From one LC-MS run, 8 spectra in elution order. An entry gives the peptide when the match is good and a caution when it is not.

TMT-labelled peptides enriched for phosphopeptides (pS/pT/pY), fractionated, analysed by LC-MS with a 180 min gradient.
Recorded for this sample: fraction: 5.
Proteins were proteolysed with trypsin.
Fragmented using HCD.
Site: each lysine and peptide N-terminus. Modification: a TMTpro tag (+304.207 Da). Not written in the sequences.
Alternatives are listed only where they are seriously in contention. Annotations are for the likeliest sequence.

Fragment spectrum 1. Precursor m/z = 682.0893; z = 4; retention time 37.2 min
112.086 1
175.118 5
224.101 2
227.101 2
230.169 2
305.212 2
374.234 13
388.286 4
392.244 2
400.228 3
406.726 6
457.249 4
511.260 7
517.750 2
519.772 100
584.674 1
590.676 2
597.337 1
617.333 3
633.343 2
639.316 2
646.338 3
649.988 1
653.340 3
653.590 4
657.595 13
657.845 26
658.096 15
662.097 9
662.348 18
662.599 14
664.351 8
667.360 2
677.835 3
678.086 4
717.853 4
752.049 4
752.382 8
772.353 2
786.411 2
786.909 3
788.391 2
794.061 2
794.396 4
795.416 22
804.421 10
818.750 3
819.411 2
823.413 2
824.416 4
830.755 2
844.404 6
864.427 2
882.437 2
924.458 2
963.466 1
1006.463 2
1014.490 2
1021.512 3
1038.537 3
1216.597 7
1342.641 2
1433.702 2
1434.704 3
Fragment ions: 112.086 = Imm-R-NH3; 175.118 = y1; 227.101 = internal PE; 305.212 = intact tag; 400.228 = y3; 406.726 = y6 2+; 511.260 = y8-NH3 2+; 519.772 = y8 2+; 597.337 = b8-H3PO4 2+; 639.316 = internal PEQQR; 657.595 = precursor-H3PO4 4+; 657.845 = precursor-H3PO4 4+ M+1; 658.096 = precursor-H3PO4 4+ M+2; 667.360 = y5-NH3; 677.835 = precursor-NH3 4+; 678.086 = precursor-NH3 4+ M+1; 717.853 = y12 2+; 752.049 = y19 3+; 752.382 = y19 3+ M+1; 795.416 = y6-NH3; 844.404 = b12 2+; 864.427 = y14 2+; 924.458 = y7-NH3; 963.466 = y16-NH3 2+; 1021.512 = y8-NH3; 1038.537 = y8; 1434.704 = y12
Rank 1: S(ph)PITTNHRPSPDPEQQRPQR
Match confidence: possible, 50%
Other possibilities: SPIT(ph)TNHRPSPDPEQQRPQR (unlikely, 20%); SPITT(ph)NHRPSPDPEQQRPQR (unlikely, 15%)

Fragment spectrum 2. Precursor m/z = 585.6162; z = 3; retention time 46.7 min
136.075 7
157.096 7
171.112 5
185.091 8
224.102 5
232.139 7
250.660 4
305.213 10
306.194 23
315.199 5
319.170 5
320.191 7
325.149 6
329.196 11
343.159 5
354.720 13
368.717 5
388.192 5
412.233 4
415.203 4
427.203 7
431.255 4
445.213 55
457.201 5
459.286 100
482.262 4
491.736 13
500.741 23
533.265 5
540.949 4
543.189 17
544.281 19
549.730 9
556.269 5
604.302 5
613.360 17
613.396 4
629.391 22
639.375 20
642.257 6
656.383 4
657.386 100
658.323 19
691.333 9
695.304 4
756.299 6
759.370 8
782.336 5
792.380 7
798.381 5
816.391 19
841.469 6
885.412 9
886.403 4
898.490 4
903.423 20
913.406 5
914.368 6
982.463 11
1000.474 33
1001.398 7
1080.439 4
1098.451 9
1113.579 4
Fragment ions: 157.096 = internal VG; 185.091 = internal PS; 232.139 = y2; 305.213 = intact tag; 319.170 = y3; 343.159 = internal TPSG; 388.192 = y4-H3PO4; 445.213 = y5-H3PO4; 457.201 = internal PSGTN; 459.286 = b2; 500.741 = y11-H3PO4 2+; 543.189 = y5; 544.281 = y6-H3PO4; 549.730 = y11 2+; 556.269 = internal PSGTNV; 629.391 = a4; 639.375 = b4-H2O; 642.257 = y6; 657.386 = b4; 658.323 = y7-H3PO4; 756.299 = y7; 759.370 = y8-H3PO4; 816.391 = y9-H3PO4; 841.469 = b6; 898.490 = b7; 903.423 = y10-H3PO4; 914.368 = y9; 1000.474 = y11-H3PO4; 1001.398 = y10; 1080.439 = y11-H2O; 1098.451 = y11; 1113.579 = b9
Rank 1: PGPTPSGTNVGS(ph)SGR
Match confidence: likely, 80%
Other possibilities: PGPTPSGTNVGSS(ph)GR (unlikely, 20%)

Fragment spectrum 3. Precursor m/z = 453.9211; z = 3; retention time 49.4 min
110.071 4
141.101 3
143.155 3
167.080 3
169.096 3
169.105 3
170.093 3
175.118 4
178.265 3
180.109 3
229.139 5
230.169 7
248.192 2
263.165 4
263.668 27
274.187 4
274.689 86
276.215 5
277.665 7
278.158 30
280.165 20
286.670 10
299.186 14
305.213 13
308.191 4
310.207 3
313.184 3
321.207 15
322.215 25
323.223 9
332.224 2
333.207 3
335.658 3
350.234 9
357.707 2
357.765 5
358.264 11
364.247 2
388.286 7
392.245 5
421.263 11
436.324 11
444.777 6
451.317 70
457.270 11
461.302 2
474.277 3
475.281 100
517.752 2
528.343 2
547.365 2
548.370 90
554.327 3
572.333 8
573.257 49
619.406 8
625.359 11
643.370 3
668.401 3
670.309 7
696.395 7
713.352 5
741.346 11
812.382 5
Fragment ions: 141.101 = internal PA-CO; 169.096 = internal PA; 274.689 = y2 2+; 305.213 = intact tag; 310.207 = y3 2+; 364.247 = a1; 392.245 = b1; 421.263 = precursor-H3PO4 3+; 451.317 = y1; 475.281 = b2-H3PO4; 548.370 = y2; 572.333 = b3-H3PO4; 573.257 = b2; 619.406 = y3; 643.370 = b4-H3PO4; 670.309 = b3; 713.352 = a4; 741.346 = b4; 812.382 = b5
Rank 1: ST(ph)PAAPK
Match confidence: confident, 98%

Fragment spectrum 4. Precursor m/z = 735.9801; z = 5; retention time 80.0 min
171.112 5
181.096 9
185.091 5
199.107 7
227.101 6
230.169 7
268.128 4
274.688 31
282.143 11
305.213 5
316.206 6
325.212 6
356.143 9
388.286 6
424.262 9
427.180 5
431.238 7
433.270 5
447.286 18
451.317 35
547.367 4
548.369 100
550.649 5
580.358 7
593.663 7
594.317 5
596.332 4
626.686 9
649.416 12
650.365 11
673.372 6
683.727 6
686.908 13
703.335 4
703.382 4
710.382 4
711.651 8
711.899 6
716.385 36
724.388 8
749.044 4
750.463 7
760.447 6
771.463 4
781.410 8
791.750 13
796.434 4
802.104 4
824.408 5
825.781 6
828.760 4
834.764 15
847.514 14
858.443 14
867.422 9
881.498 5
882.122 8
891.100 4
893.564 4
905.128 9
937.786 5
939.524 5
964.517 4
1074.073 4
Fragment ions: 171.112 = internal VA; 181.096 = internal PT-H2O; 185.091 = internal SP; 199.107 = internal PT; 227.101 = internal EP; 274.688 = y2 2+; 305.213 = intact tag; 316.206 = y3-H2O 2+; 325.212 = y3 2+; 356.143 = internal EPE; 424.262 = y5 2+; 427.180 = internal PEEA; 447.286 = b3-H3PO4 2+; 451.317 = y1; 548.369 = y2; 550.649 = b6 3+; 593.663 = b7 3+; 626.686 = b8 3+; 649.416 = y3; 650.365 = b9 3+; 716.385 = y11 2+; 749.044 = b11 3+; 750.463 = y4; 824.408 = b13 3+; 847.514 = y5; 867.422 = b14 3+; 891.100 = b15 3+; 893.564 = b3-H3PO4; 939.524 = b8 2+; 1074.073 = b11-H3PO4 2+
Rank 1: KSS(ph)PKEEVAS(ph)EPEEAASPTTPK
Match confidence: likely, 65%
Other possibilities: KSS(ph)PKEEVASEPEEAAS(ph)PTTPK (unlikely, 20%); KS(ph)SPKEEVAS(ph)EPEEAASPTTPK (unlikely, 10%)

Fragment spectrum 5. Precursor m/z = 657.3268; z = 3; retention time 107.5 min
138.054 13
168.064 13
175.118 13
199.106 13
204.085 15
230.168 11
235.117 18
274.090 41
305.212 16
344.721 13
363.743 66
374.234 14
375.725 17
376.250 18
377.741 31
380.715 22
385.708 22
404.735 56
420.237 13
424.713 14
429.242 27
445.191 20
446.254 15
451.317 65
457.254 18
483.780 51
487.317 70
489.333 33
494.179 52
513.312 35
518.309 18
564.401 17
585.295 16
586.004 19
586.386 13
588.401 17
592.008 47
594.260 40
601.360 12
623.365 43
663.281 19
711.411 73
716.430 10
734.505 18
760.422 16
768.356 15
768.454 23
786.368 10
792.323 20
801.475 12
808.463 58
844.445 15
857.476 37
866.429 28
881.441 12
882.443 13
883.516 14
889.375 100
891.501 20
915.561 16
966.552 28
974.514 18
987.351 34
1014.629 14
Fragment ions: 175.118 = y1; 305.212 = intact tag; 376.250 = b1; 404.735 = y8 2+; 446.254 = y9-H3PO4 2+; 489.333 = b2; 513.312 = y5; 588.401 = b3; 711.411 = y7; 808.463 = y8; 883.516 = b6-H3PO4; 891.501 = y9-H3PO4
Rank 1: ALVS(ph)PET(ph)PPTPGALR
Match confidence: probable, 95%

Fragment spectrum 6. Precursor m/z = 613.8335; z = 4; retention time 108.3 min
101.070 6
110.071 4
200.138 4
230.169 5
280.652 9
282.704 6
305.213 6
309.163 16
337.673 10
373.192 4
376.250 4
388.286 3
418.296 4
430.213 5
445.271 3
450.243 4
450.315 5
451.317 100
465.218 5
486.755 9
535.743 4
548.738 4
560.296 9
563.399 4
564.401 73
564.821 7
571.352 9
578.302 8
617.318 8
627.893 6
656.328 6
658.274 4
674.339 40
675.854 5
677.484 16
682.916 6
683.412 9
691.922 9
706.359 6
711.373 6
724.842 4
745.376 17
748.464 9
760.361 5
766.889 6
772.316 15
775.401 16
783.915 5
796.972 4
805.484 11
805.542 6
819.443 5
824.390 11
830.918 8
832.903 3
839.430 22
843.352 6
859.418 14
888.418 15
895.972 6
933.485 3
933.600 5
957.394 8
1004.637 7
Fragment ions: 101.070 = Imm-Q; 110.071 = Imm-H; 282.704 = y2 2+; 305.213 = intact tag; 376.250 = b1; 445.271 = b2-H3PO4; 450.243 = internal QLHA; 451.317 = y1; 465.218 = internal HAQQ; 560.296 = b3-H3PO4; 564.401 = y2; 571.352 = y7 2+; 617.318 = b4-H3PO4; 627.893 = y8 2+; 658.274 = b3; 674.339 = b5-H3PO4; 675.854 = b11-H3PO4 2+; 677.484 = y3; 683.412 = y9-NH3 2+; 691.922 = y9 2+; 711.373 = b12-H3PO4 2+; 724.842 = b11 2+; 745.376 = b6-H3PO4; 748.464 = y10 2+; 760.361 = b12 2+; 772.316 = b5; 775.401 = b13-H3PO4 2+; 796.972 = y11-NH3 2+; 805.484 = y11 2+; 805.542 = y4; 824.390 = b13 2+; 839.430 = b14-H3PO4 2+; 843.352 = b6; 859.418 = b7-H3PO4; 888.418 = b14 2+; 895.972 = b15-H3PO4 2+; 933.600 = y5; 957.394 = b7; 1004.637 = y6
Rank 1: AS(ph)DGGANIQLHAQQLLK
Match confidence: confident, 98%

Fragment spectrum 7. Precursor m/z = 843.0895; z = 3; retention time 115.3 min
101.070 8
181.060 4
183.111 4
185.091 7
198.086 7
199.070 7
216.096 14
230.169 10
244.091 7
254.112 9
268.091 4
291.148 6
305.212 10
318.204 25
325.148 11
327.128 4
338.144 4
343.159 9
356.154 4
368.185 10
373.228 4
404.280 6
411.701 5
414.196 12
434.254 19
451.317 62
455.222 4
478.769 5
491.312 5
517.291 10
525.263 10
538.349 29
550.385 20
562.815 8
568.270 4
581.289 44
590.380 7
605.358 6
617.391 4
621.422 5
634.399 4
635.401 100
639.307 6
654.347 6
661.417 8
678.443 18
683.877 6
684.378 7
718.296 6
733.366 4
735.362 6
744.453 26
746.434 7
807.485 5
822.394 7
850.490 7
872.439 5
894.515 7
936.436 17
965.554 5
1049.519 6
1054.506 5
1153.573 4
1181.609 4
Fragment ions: 305.212 = intact tag; 404.280 = b1; 451.317 = y1; 491.312 = b2; 550.385 = y2; 590.380 = b3; 621.422 = y3; 661.417 = b4; 678.443 = y4; 744.453 = b5-H3PO4; 807.485 = y5; 894.515 = y6; 965.554 = y7; 1054.506 = b7; 1153.573 = b8
Rank 1: VSVAT(ph)PDVS(ph)LEASEGAVK
Match confidence: confident, 98%

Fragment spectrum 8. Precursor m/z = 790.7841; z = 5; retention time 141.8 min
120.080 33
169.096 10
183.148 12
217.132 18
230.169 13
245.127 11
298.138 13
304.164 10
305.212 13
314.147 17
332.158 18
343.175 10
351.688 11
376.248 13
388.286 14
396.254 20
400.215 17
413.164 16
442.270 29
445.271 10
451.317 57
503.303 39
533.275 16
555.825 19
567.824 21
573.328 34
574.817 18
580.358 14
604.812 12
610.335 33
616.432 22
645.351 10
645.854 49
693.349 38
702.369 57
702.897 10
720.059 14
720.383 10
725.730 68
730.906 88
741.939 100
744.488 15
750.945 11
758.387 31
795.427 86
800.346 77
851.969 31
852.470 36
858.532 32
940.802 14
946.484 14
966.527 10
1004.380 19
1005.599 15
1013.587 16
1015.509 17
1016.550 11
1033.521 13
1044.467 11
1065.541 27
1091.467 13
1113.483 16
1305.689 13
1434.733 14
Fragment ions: 120.080 = Imm-F; 169.096 = internal PA; 217.132 = internal PF-CO; 245.127 = internal PF; 298.138 = internal PAE; 305.212 = intact tag; 314.147 = internal PFS-H2O; 332.158 = internal PFS; 376.248 = b1; 396.254 = y4 2+; 413.164 = internal PAED; 445.271 = b2-H3PO4; 451.317 = y1; 573.328 = b3-H3PO4; 574.817 = y7 2+; 610.335 = y8 2+; 645.854 = y9 2+; 702.369 = b4-H3PO4; 730.906 = y11 2+; 795.427 = y12 2+; 800.346 = b4; 851.969 = y13 2+; 852.470 = y13 2+ M+1; 946.484 = b6-H3PO4; 1016.550 = y16 2+; 1033.521 = b7-H3PO4; 1044.467 = b6; 1113.483 = b7-H2O
Rank 1: AS(ph)QEPFSPAEDVM(ox)ETDLLEGLAANQDRPSK
Match confidence: confident, 98%